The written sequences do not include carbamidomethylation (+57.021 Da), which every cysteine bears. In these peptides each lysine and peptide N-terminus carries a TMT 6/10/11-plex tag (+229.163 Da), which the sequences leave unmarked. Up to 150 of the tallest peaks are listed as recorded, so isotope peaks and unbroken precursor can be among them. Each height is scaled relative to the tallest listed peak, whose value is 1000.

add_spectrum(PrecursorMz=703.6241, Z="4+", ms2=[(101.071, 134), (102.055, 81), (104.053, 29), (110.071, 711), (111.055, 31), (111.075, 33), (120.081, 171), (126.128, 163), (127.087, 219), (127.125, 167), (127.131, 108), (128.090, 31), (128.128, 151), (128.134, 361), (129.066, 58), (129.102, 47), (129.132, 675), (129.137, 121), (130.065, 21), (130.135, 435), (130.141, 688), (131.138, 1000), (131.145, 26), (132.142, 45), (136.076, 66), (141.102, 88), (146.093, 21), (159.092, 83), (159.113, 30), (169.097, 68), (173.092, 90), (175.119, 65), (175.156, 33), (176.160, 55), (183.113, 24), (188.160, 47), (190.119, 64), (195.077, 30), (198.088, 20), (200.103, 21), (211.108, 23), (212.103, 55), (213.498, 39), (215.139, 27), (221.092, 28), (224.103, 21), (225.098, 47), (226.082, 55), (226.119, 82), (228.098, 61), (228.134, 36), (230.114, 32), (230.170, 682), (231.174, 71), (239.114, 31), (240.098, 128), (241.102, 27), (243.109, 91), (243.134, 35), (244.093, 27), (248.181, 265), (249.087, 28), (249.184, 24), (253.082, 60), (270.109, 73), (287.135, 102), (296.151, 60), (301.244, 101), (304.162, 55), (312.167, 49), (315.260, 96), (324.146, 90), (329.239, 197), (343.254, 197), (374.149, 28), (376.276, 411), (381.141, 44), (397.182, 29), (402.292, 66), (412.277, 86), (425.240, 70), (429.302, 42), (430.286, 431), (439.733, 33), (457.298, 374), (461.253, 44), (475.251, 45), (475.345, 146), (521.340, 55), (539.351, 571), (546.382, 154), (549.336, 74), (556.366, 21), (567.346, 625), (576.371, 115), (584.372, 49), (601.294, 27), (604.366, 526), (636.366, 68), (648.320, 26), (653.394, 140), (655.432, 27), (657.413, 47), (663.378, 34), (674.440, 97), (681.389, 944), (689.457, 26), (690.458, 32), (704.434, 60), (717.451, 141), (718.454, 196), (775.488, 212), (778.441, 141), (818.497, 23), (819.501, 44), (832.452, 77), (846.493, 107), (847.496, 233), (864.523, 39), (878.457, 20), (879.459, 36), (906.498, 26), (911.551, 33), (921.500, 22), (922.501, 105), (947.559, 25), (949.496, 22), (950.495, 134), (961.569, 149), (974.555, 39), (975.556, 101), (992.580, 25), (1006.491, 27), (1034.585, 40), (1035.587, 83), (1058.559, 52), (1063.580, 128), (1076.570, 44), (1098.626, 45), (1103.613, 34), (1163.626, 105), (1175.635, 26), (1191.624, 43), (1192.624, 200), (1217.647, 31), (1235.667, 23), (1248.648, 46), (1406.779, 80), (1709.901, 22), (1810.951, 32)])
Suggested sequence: LSHNPAGTSVQNMFHWTQAVK
How sure: almost certain
Chemical formula: C120[13C]8H197N33[15N]2O34S
Calculated mass: 2810.4692 Da
Mass error: -0.7 ppm
Explained intensity: 64%
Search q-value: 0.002
Source protein: Gastric triacylglycerol lipase (LIPF, P07098)
Protein positions: 279-299
Organism: Homo sapiens
Measured neutral mass: 2810.467 Da
Residues whose order the peaks leave open: T8-F14
Peaks accounted for:
immonium Q	101.071
immonium M	104.053
immonium H	110.071
immonium H iso1	111.075
immonium F	120.081
reporter	126.128
reporter	127.125
reporter	127.131
reporter	128.128
reporter	128.134
int. AG	129.066
reporter	129.132
reporter	129.137
reporter	130.135
reporter	130.141
reporter	131.138
reporter	131.145
reporter iso1	132.142
int. PA-28	141.102
immonium W	159.092
int. PA	169.097
int. QA	200.103
int. NP	212.103
int. SH	225.098
int. PAG	226.119
int. VQ	228.134
int. TQ	230.114
whole tag	230.170
whole tag iso1	231.174
int. QN	243.109
int. HW-28	296.151
a1	315.260
int. HW	324.146
b1	343.254
int. QNM	374.149
y1	376.276
a2	402.292
b2-18	412.277
b6(2+)	425.240
b2	430.286
y2	475.345
a3	539.351
y3	546.382
b3-18	549.336
b3	567.346
a4	653.394
y4-17	657.413
b4-18	663.378
y4	674.440
b4	681.389
y5	775.488
b5	778.441
b6-17	832.452
b7	906.498
y6	961.569
b9-18	1076.570
y7	1098.626
b10-18	1175.635

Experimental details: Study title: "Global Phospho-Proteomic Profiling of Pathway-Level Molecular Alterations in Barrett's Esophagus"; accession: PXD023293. Organism(s): Homo sapiens. Experimental condition: material: esophageal biopsy; multiplexed: Barrett's esophagus, paired adjacent normal and non-Barrett's control biopsies. Proteins were digested with trypsin. The data come from Q Exactive HF-X. Processing: isotope clusters collapsed and converted to charge 1; other peaks left as measured.